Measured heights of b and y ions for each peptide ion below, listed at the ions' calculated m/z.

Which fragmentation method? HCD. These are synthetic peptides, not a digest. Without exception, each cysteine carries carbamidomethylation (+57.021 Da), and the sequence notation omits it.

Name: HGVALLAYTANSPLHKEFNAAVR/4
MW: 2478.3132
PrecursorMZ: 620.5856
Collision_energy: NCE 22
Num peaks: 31
296.184 10 b(6)++
331.703 29 b(7)++
413.235 21 b(8)++
456.918 6 y(12)+++
463.758 40 b(9)++
467.759 5 y(8)++
478.277 27 b(5)
494.932 3 y(13)+++
499.277 6 b(10)++
518.611 10 y(14)+++
530.305 7 y(5)
536.288 5 y(9)++
552.294 43 y(15)+++
591.361 43 b(6)
599.814 13 b(12)++
601.656 14 b(17)+++
606.648 51 y(16)+++
630.327 22 y(17)+++
641.357 35 y(11)++
650.679 6 b(18)+++
662.398 86 b(7)
677.373 6 y(6)
684.873 25 y(12)++
741.894 92 y(13)++
762.418 6 y(21)+++
777.413 100 y(14)++
825.462 27 b(8)
827.937 89 y(15)++
909.468 39 y(16)++
926.509 6 b(9)
944.987 15 y(17)++

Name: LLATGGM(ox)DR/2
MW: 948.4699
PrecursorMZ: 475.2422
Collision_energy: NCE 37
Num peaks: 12
175.119 51 y(1)
227.175 100 b(2)
276.116 2 y(5)++
290.146 9 y(2)
298.213 10 b(3)
326.640 6 y(6)++
437.181 3 y(3)
494.203 11 y(4)
551.224 47 y(5)
652.272 49 y(6)
723.309 82 y(7)
836.393 11 y(8)

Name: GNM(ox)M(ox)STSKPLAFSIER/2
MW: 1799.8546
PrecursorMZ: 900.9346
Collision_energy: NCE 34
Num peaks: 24
172.072 9 b(2)
175.119 18 y(1)
304.162 4 y(2)
319.107 14 b(3)
417.246 3 y(3)
466.142 2 b(4)
466.764 2 y(8)++
504.278 11 y(4)
530.811 2 y(9)++
553.174 1 b(5)
574.327 1 y(10)++
624.851 1 y(11)++
651.346 10 y(5)
668.367 2 y(12)++
722.383 8 y(6)
741.885 1 y(13)++
815.402 2 y(14)++
835.467 5 y(7)
872.424 1 y(15)++
932.520 100 y(8)
1060.615 14 y(9)
1147.647 19 y(10)
1248.695 12 y(11)
1335.727 13 y(12)

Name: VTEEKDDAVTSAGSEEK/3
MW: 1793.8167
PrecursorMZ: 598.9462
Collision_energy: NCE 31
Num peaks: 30
147.113 10 y(1)
201.123 28 b(2)
276.155 13 y(2)
354.164 5 y(7)++
404.688 10 y(8)++
405.198 7 y(3)
409.182 2 b(7)++
444.701 11 b(8)++
459.209 3 b(4)
489.741 2 y(10)++
492.230 9 y(4)
494.235 3 b(9)++
544.759 7 b(10)++
549.251 67 y(5)
587.304 4 b(5)
620.289 58 y(6)
668.815 6 y(13)++
702.330 3 b(6)
707.321 83 y(7)
733.336 8 y(14)++
797.858 16 y(15)++
808.368 100 y(8)
817.357 10 b(7)
848.381 21 y(16)++
888.395 87 b(8)
907.437 7 y(9)
978.474 4 y(10)
987.463 26 b(9)
1088.511 3 b(10)
1093.501 3 y(11)

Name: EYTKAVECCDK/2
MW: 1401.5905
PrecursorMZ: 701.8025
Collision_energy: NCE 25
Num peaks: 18
147.113 34 y(1)
262.140 12 y(2)
293.113 17 b(2)
394.161 11 b(3)
422.170 5 y(3)
505.226 30 y(8)++
522.256 13 b(4)
555.750 64 y(9)++
582.201 37 y(4)
593.293 19 b(5)
637.281 35 y(10)++
711.244 43 y(5)
810.312 59 y(6)
821.404 14 b(7)
881.349 100 y(7)
1009.444 29 y(8)
1110.492 24 y(9)
1256.492 23 b(10)

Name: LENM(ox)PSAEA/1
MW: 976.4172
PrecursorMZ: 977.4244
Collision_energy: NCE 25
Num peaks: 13
243.134 2 b(2)
290.135 1 y(3)
357.177 17 b(3)
377.167 1 y(4)
474.219 100 y(5)
504.212 54 b(4)
601.265 3 b(5)
621.255 12 y(6)
688.297 8 b(6)
735.298 17 y(7)
759.334 27 b(7)
864.340 2 y(8)
888.377 37 b(8)

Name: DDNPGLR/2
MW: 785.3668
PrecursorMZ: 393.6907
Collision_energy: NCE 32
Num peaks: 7
175.119 45 y(1)
221.642 13 y(4)++
231.061 14 b(2)
288.203 5 y(2)
345.224 12 y(3)
442.277 100 y(4)
556.320 17 y(5)

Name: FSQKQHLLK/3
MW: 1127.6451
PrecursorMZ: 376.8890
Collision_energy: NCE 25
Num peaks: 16
147.113 15 y(1)
235.108 8 b(2)
255.674 3 y(4)++
260.197 10 y(2)
319.703 1 y(5)++
373.281 8 y(3)
378.693 6 b(6)++
383.750 8 y(6)++
435.235 6 b(7)++
447.780 9 y(7)++
491.296 100 y(8)++
510.340 8 y(4)
619.320 1 b(5)
638.398 7 y(5)
756.379 2 b(6)
766.493 11 y(6)

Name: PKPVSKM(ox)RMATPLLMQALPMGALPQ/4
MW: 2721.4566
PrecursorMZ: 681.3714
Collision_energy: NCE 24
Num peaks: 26
147.076 18 y(1)
226.155 6 b(2)
244.129 100 y(2)
357.213 3 y(3)
485.272 2 y(5)
485.272 2 b(13)+++
522.967 5 b(14)+++
566.647 3 b(15)+++
609.333 39 b(16)+++
622.336 3 b(11)++
633.012 56 b(17)+++
670.707 12 b(18)+++
703.058 3 b(19)+++
713.365 53 y(7)
727.405 7 b(13)++
765.745 5 b(21)+++
783.947 19 b(14)++
784.439 17 b(7)
789.424 16 b(22)+++
826.449 6 y(8)
827.119 5 b(23)+++
849.467 15 b(15)++
913.496 10 b(16)++
949.015 44 b(17)++
1005.557 30 b(18)++
1183.633 9 b(22)++

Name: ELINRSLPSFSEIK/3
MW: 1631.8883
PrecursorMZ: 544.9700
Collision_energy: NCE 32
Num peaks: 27
147.113 13 y(1)
243.134 11 b(2)
260.197 27 y(2)
312.174 1 y(5)++
313.685 1 b(5)++
356.218 1 b(3)
357.201 6 b(6)++
389.239 3 y(3)
404.216 80 y(7)++
413.743 1 b(7)++
460.758 1 y(8)++
476.271 14 y(4)
582.325 3 y(10)++
622.835 1 b(11)++
623.340 21 y(5)
626.362 2 b(5)
639.346 24 y(11)++
695.888 53 y(12)++
710.372 43 y(6)
713.394 16 b(6)
752.430 5 y(13)++
807.425 100 y(7)
826.478 18 b(7)
920.509 1 y(8)
1007.541 1 y(9)
1010.563 1 b(9)
1244.663 2 b(11)